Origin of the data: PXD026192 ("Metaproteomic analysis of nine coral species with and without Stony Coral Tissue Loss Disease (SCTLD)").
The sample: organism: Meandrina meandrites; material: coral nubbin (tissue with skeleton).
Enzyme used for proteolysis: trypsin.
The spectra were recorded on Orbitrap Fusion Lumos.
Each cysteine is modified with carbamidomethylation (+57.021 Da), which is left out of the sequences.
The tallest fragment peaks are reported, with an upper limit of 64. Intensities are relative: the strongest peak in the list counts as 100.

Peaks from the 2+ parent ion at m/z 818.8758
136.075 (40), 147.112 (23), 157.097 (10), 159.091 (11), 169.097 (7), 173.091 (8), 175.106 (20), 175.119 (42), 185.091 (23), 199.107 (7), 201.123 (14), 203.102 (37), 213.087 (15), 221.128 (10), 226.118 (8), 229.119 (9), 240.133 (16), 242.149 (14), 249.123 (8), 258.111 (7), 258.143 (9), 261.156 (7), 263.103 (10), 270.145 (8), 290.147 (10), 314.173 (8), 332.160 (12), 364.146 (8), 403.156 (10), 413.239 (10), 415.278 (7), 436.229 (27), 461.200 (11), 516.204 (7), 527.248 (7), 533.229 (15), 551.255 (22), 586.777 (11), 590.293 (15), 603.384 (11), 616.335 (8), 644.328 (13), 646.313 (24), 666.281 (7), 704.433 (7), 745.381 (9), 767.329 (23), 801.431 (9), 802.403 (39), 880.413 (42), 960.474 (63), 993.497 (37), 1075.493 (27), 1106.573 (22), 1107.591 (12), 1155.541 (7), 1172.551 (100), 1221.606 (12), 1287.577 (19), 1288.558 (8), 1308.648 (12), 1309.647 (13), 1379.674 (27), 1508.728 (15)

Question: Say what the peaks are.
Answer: a_2 175.106; y_1 175.119; b_2-H2O 185.091; b_2 203.102; internal SGI-H2O 240.133; internal SGI 258.143; y_2 290.147; b_3-H2O 332.160; internal TFD 364.146; internal TFDP 461.200; y_4-NH3 516.204; y_4 533.229; y_11^2 586.777; y_5 646.313; y_9 960.474; y_10 1075.493; y_11 1172.551; y_12 1287.577

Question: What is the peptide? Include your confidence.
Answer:
#1 TTFDPDGSGIINEDR | 99%

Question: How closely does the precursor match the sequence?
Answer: Referenced to the computed m/z of 818.8761, the error is -0.4 ppm.

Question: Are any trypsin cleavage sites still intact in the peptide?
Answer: The peptide contains none.

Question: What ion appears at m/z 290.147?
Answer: Identity of m/z 290.147: y_2 - the last 2 residues (DR), charge 1+.